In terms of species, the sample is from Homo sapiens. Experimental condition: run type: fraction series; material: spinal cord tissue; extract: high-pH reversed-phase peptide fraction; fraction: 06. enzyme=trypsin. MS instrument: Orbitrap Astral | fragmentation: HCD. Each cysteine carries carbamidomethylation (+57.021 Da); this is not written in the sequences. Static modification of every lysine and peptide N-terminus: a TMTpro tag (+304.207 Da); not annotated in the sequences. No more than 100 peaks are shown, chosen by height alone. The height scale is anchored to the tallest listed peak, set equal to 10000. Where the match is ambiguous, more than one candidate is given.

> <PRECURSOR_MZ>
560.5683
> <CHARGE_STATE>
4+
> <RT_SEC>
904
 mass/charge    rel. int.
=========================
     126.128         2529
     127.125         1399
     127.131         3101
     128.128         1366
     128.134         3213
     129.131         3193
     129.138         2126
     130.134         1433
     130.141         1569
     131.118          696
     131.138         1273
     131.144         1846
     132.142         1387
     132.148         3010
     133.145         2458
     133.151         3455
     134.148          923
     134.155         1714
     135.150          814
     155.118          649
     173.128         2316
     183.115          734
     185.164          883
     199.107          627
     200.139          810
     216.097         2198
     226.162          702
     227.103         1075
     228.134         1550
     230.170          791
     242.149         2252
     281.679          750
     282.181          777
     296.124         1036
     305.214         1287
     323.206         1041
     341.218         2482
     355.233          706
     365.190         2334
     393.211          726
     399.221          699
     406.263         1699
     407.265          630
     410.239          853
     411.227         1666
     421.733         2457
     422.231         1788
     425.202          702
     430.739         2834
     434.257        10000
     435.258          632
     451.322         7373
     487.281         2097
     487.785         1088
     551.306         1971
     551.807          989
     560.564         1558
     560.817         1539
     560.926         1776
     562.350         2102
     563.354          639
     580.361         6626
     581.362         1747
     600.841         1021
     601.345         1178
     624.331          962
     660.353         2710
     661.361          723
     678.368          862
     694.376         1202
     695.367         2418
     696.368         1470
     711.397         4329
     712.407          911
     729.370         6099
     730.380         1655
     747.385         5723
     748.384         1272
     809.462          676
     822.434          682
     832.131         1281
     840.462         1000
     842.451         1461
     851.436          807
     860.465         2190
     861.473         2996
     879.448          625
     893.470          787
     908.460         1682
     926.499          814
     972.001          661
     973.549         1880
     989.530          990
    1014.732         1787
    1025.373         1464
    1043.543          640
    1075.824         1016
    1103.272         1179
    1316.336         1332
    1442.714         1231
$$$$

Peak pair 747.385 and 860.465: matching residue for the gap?
Observed 113.080, residue mass 113.084, matched to leucine or isoleucine (L/I).

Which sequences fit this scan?
EPESILQVLSQMEK
Confidence: near certain, 99%

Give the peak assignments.
m/z 126.128: reporter ion
m/z 127.125: reporter ion
m/z 127.131: reporter ion
m/z 128.128: reporter ion
m/z 128.134: reporter ion
m/z 129.131: reporter ion
m/z 129.138: reporter ion
m/z 130.134: reporter ion
m/z 130.141: reporter ion
m/z 131.138: reporter ion
m/z 131.144: reporter ion
m/z 132.142: reporter ion
m/z 132.148: reporter ion
m/z 133.145: reporter ion
m/z 133.151: reporter ion
m/z 134.148: reporter ion
m/z 134.155: reporter ion
m/z 135.150: reporter ion
m/z 199.107: int PE-CO
m/z 200.139: int QV-CO
m/z 216.097: int SQ
m/z 226.162: y1 2+
m/z 227.103: int PE
m/z 228.134: int QV
m/z 242.149: int LQ
m/z 281.679: y2-H2O 2+
m/z 305.214: intact tag
m/z 341.218: int LQV
m/z 355.233: int ILQ
m/z 406.263: a1
m/z 407.265: a1 isotope
m/z 411.227: y4-H2O 2+
m/z 434.257: b1
m/z 435.258: b1 isotope
m/z 451.322: y1
m/z 560.564: prec 4+
m/z 560.817: prec 4+ isotope
m/z 562.350: y2-H2O
m/z 563.354: y2-H2O isotope
m/z 580.361: y2
m/z 581.362: y2 isotope
m/z 660.353: b3
m/z 661.361: b3 isotope
m/z 694.376: y3-NH3
m/z 711.397: y3
m/z 712.407: y3 isotope
m/z 729.370: b4-H2O
m/z 730.380: b4-H2O isotope
m/z 747.385: b4
m/z 748.384: b4 isotope
m/z 822.434: y4-NH3
m/z 842.451: b5-H2O
m/z 860.465: b5
m/z 926.499: y5
m/z 973.549: b6

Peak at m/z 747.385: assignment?
The ion b4 gives the peak at m/z 747.385; it corresponds to the first 4 residues (EPES), charge 1+.

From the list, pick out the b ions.
b1, b3, b4, b5 and b6.

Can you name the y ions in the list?
y1, y2, y3 and y5.

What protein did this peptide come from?
Aspartate aminotransferase, cytoplasmic (GOT1, P17174), residues 277 to 290.